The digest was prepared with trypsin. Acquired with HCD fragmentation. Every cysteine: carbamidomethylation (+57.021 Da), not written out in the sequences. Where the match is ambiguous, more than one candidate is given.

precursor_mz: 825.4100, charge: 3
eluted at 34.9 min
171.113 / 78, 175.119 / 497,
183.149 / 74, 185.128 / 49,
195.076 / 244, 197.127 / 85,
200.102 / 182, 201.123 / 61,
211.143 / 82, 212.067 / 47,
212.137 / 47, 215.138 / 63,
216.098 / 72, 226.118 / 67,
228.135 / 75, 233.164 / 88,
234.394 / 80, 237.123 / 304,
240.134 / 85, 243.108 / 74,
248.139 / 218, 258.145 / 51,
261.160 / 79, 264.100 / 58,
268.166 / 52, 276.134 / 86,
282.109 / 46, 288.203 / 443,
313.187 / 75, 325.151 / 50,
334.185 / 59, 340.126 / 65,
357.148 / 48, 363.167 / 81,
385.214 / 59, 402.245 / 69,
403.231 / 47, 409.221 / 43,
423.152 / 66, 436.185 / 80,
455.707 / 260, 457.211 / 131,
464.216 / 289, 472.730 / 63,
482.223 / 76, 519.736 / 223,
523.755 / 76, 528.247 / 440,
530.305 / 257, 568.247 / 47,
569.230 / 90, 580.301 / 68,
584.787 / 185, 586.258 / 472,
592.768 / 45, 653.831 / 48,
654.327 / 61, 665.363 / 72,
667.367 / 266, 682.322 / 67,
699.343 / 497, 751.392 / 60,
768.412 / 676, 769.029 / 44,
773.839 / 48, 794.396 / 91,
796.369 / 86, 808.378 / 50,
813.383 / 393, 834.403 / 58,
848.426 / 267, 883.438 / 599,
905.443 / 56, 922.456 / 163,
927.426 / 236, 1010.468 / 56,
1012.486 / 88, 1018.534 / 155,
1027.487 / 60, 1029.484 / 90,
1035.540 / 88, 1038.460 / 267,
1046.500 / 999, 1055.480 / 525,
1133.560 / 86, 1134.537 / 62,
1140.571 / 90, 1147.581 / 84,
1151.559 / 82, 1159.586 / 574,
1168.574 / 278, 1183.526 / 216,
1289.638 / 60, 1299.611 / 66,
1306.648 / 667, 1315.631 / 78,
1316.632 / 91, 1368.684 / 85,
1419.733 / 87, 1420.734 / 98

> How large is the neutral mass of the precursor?
That works out to 2473.208 Da: (m/z − 1.00728) × 3.

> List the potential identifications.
{"[Carbamyl]-RQEELNNQLFLYDTHQNLR": "very high, 99%"}

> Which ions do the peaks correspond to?
175.12 (y1); 228.14 (int(LN)); 233.16 (int(LF-CO)); 243.11 (int(NQ)); 261.16 (int(LF)); 288.20 (y2); 334.19 (y5++); 385.21 (y3-NH3); 402.25 (y3); 455.71 (b7-NH3++); 457.21 (b3); 464.22 (b7++); 519.74 (b8-NH3++); 523.76 (y8++); 528.25 (b8++); 530.31 (y4); 568.25 (b4-H2O); 569.23 (b4-NH3); 580.30 (y9++); 584.79 (b9++); 586.26 (b4); 653.83 (y10++); 654.33 (y10++ 13C); 667.37 (y5); 682.32 (b5-NH3); 699.34 (b5); 751.39 (y6-NH3); 768.41 (y6); 813.38 (b6); 883.44 (y7); 927.43 (b7); 1027.49 (a8); 1029.48 (y8-NH3); 1038.46 (b8-NH3); 1046.50 (y8); 1055.48 (b8); 1140.57 (a9); 1159.59 (y9); 1168.57 (b9); 1289.64 (y10-NH3); 1306.65 (y10); 1315.63 (b10); 1316.63 (b10 13C); 1419.73 (y11); 1420.73 (y11 13C)

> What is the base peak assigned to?
At m/z 1046.500: y8, corresponding to the last 8 residues (YDTHQNLR), charge 1+.

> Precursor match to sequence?
The theoretical value, m/z 825.4106, yields a relative error of -0.7 ppm.

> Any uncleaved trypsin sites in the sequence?
The count is 1, after R1.